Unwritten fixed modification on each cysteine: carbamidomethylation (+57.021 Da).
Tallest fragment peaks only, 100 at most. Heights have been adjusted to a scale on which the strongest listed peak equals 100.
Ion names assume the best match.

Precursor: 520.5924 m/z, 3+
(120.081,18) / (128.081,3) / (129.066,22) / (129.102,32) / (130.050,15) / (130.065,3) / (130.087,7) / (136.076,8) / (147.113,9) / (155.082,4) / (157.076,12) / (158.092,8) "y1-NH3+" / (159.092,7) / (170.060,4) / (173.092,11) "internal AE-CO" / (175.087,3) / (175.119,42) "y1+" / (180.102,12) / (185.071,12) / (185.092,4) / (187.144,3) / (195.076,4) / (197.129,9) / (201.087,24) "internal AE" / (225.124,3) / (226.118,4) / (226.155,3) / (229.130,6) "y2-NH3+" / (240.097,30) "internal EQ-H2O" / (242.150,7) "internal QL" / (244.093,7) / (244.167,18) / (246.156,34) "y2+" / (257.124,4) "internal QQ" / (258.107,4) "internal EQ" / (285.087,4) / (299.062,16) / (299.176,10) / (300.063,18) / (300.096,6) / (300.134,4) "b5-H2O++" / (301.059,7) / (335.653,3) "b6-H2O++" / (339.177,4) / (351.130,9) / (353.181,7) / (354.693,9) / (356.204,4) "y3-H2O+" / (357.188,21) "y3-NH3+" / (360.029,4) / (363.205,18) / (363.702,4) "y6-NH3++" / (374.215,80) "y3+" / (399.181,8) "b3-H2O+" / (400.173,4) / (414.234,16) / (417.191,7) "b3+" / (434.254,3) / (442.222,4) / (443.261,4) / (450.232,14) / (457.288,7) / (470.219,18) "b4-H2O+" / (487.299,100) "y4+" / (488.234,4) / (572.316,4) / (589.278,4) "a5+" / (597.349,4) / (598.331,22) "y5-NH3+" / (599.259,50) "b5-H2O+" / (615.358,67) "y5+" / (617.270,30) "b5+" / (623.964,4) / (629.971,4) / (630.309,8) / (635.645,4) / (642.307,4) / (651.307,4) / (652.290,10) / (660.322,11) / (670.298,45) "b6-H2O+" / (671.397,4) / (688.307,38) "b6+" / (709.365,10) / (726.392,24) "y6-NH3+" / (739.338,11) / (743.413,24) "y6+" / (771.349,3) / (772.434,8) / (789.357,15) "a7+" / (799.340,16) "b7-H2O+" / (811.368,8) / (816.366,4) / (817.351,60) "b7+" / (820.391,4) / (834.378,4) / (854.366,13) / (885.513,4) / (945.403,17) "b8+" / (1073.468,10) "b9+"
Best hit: EMRAEAEQQLQAR (secure, 99%)
Elemental formula: C62H106N22O23S
Theoretical neutral mass: 1558.7522 Da
Precursor mass error: +2.0 ppm
Share of listed intensity explained: 61%
Bond coverage: 9 of 12
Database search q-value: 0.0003
Protein: Phakinin (BFSP2, Q28177)
Protein positions: 376-388
Protein's organism: Bos taurus
Measured neutral mass: 1558.755 Da
Order not fixed by the main ion series: E1-R3, A4-E5

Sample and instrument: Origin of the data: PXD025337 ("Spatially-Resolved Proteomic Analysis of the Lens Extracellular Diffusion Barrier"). Sampled organism(s): Bos taurus. The sample: material: lens cortex (laser capture microdissected). Protein digestion was performed with trypsin. How were the spectra acquired? On Q Exactive Plus, using HCD.